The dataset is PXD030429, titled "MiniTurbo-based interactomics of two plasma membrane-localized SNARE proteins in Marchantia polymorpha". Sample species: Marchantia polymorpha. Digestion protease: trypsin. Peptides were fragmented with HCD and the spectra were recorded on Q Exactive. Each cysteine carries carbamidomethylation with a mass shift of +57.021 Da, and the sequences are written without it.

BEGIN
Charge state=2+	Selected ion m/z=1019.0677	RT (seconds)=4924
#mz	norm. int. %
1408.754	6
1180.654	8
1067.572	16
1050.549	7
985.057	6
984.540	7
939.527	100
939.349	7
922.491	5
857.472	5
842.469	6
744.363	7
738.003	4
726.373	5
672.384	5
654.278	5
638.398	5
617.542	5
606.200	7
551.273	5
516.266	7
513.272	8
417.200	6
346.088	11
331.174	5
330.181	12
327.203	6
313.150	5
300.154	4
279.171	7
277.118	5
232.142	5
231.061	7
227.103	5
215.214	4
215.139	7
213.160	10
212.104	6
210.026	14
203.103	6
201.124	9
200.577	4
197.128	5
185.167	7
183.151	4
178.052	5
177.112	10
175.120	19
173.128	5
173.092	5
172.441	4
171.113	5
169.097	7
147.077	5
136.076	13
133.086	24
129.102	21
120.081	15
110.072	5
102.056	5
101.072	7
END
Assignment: VLSTDIDLLQPPAELEKR
Chance of being right: 0.99
Elemental formula: C90H153N23O30 | Error: +2.7 ppm | Explained intensity: 41% | Bond coverage: 9 of 17 | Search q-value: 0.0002 | Source protein: 40S ribosomal protein S27 (Mp_5g09510, A0AAF6BGL9) | Residues: 2-19 | Order taken from the database: V1-L2, S3-D5, P12-K17
Peaks accounted for: immonium Q 101.072, immonium E 102.056, y1 175.120, a2 185.167, b2 213.160, int. LSTD 417.200, b5 516.266, b7-H2O 726.373, b7 744.363, y7 842.469, b8 857.472, y8-NH3 922.491, y8 939.527, y9-NH3 1050.549, y9 1067.572, y10 1180.654, y12 1408.754